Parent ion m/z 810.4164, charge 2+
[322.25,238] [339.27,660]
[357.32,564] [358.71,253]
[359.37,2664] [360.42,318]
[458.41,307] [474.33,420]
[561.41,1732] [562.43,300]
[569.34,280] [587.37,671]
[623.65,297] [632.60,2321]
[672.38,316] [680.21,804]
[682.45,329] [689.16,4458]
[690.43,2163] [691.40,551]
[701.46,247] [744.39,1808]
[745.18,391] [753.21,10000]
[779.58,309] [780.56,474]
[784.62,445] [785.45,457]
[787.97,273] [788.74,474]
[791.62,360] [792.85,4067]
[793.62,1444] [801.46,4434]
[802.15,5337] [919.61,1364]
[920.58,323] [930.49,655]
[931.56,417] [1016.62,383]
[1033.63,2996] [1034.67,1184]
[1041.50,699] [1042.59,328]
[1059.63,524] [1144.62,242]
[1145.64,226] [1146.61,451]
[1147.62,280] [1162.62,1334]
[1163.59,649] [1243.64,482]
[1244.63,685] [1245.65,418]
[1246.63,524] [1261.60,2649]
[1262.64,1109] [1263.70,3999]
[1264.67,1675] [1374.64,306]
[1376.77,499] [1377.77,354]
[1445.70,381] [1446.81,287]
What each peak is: {"339.27": "b_3-H2O", "357.32": "b_3", "359.37": "y_3", "360.42": "y_3 M+1", "458.41": "b_4", "474.33": "y_4", "561.41": "y_5", "562.43": "y_5 M+1", "569.34": "b_5-H2O", "587.37": "b_5", "632.60": "y_11++", "672.38": "y_6-H2O", "680.21": "y_12-H2O++", "689.16": "y_12++", "690.43": "y_6", "691.40": "y_6 M+1", "701.46": "b_6", "753.21": "y_13++", "785.45": "b_7-NH3", "801.46": "precursor-H2O++", "919.61": "y_8", "920.58": "y_8 M+1", "930.49": "b_8", "931.56": "b_8 M+1", "1016.62": "y_9-NH3", "1033.63": "y_9", "1034.67": "y_9 M+1", "1041.50": "b_9-H2O", "1059.63": "b_9", "1144.62": "y_10-H2O", "1146.61": "b_10", "1147.62": "b_10 M+1", "1162.62": "y_10", "1163.59": "y_10 M+1", "1243.64": "b_11-H2O", "1244.63": "b_11-NH3", "1246.63": "y_11-NH3", "1261.60": "b_11", "1262.64": "b_11 M+1", "1263.70": "y_11", "1264.67": "y_11 M+1", "1374.64": "b_12", "1376.77": "y_12", "1377.77": "y_12 M+1", "1445.70": "b_13", "1446.81": "b_13 M+1"}
Possible identities:
- DKITENTKESDIAR, very high
Modified residues: none | Calculated mass: 1618.8162 Da | Matched intensity: 77% | Bond coverage: 12 of 13 | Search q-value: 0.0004 | Observed mass: 1618.818 Da

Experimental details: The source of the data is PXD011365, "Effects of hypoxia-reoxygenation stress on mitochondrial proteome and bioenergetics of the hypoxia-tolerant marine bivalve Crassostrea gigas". Biological source: Magallana gigas. Experimental condition: material: gill mitochondria. Proteolysis: trypsin. Note that fragmentation was by CID. Fragment m/z values are accurate only to about 0.5.